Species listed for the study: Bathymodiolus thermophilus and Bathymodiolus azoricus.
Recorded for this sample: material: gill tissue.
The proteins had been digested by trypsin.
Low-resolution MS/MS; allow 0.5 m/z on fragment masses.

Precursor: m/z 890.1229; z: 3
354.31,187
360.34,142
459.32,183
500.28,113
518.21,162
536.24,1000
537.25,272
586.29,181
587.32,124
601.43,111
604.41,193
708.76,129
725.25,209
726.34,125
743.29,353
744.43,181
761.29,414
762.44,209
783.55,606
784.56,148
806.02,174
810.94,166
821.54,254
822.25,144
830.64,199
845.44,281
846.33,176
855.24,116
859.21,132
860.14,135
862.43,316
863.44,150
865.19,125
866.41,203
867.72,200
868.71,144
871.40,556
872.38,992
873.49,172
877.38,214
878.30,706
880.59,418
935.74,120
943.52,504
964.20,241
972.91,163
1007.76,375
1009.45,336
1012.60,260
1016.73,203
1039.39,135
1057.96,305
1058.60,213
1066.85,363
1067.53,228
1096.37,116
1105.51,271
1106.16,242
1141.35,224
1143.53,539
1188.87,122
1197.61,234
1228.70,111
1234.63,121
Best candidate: SFSTLTSGVEGSVQEFQTPNIALQK
ID confidence: 90%
Mods: none; Cleavages seen: 10 of 24; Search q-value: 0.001
Marked peaks: 459.32 -> y4 | 783.55 -> y7 | 1012.60 -> y9 | 830.64 -> y15^2+ | 972.91 -> y18^2+ | 1016.73 -> y19^2+ | 1067.53 -> y20^2+ | 536.24 -> b5 | 880.59 -> b9 | 1009.45 -> b10 | 943.52 -> b18^2+ | 1105.51 -> b21^2+ | 1141.35 -> b22^2+ | 1197.61 -> b23^2+ | 518.21 -> b5-H2O | 862.43 -> b9-H2O | 1188.87 -> b23-H2O^2+ | 537.25 -> b5 isotope | 784.56 -> y7 isotope | 863.44 -> b9-H2O isotope